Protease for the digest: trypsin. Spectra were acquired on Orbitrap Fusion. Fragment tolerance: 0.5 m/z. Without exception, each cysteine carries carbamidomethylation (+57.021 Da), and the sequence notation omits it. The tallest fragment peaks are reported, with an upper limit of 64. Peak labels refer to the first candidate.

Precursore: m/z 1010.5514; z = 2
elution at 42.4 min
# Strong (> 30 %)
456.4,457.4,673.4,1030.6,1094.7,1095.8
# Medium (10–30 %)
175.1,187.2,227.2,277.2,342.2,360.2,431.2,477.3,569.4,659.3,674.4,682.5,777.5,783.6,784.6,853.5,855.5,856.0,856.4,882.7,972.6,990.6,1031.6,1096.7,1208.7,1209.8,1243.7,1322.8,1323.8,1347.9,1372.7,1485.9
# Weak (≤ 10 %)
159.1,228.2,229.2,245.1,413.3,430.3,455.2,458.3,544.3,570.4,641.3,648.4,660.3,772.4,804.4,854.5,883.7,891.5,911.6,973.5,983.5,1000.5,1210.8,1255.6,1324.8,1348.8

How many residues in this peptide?
Residue count: 18.

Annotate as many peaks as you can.
477.3 = y4; 673.4 = y6; 1030.6 = y9; 1243.7 = y11; 1372.7 = y12; 1485.9 = y13; 187.2 = b2; 648.4 = b6; 777.5 = b7; 891.5 = b8; 990.6 = b9; 544.3 = b10++; 1347.9 = b12; 227.2 = b3-NH3; 972.6 = b9-H2O; 674.4 = y6 iso1; 1031.6 = y9 iso1; 1348.8 = b12 iso1

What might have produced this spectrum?
SVGYKLENVPFIPVSGWK (0.99)

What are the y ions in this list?
y4, y6, y9, y11, y12 and y13.

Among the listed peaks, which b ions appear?
b2, b6, b7, b8, b9, b10 and b12.

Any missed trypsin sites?
It contains 1, located after K5.

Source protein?
Elongation factor 1-alpha (tuf, A9A3J8), residues 178 to 195.